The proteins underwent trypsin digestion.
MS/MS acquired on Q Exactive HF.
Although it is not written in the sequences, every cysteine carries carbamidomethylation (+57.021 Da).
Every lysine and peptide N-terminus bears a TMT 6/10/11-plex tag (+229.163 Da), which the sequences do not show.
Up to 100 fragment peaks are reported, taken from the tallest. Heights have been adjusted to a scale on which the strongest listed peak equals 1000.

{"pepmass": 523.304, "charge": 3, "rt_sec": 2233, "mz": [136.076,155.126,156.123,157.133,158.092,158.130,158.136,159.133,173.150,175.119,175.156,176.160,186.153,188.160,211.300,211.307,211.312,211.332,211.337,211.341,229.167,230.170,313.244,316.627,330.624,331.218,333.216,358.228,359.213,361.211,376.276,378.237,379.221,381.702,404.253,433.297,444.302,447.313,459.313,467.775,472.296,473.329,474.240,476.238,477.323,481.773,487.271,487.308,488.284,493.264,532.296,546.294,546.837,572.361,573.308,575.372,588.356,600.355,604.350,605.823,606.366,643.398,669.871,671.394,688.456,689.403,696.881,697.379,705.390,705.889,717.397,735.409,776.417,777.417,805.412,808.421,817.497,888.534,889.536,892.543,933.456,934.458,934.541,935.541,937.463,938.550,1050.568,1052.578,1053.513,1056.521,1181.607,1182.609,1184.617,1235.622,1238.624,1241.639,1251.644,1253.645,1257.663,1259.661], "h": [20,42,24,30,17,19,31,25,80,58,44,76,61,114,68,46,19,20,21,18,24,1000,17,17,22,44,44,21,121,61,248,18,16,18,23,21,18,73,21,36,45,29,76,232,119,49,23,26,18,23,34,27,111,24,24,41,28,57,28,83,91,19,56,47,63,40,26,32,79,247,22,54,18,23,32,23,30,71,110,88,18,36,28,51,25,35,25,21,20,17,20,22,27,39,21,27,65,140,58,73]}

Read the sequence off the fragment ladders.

The neutral mass is 1566.890 Da for the 3+ precursor at m/z 523.304.

Take water plus a proton (19.018) as the start and read the y series from the C-terminus:
y1 376.276: +357.258 = K(+229.16)
y2 477.323: +101.047 = T
y3 606.366: +129.043 = E
y4 735.409: +129.043 = E
Intact peptide (MH+) less the final y ion: 832.49 = residues left unassigned

We read the b series from the N-terminus, starting from a proton (1.007):
b1 361.211: +360.204 = M with the terminal +229.16
b2 476.238: +115.027 = D

Across the two ladders, b 476.238 to the complement of y 735.409: 357.26 = K(+229.16)

MDKEETK matches; calculated mass 1566.890 Da.

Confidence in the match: near certain
Peak labels: 376.276 y(1) +K; 477.323 y(2) +T; 606.366 y(3) +E; 735.409 y(4) +E; 546.837 y(5)^2 +K; 604.350 y(6)^2 +D; 361.211 b(1) +M; 476.238 b(2) +D; 481.773 b(4)^2 +KE; 546.294 b(5)^2 +E; 459.313 y(2)-H2O; 588.356 y(3)-H2O; 717.397 y(4)-H2O; 333.216 a(1); 230.170 intact tag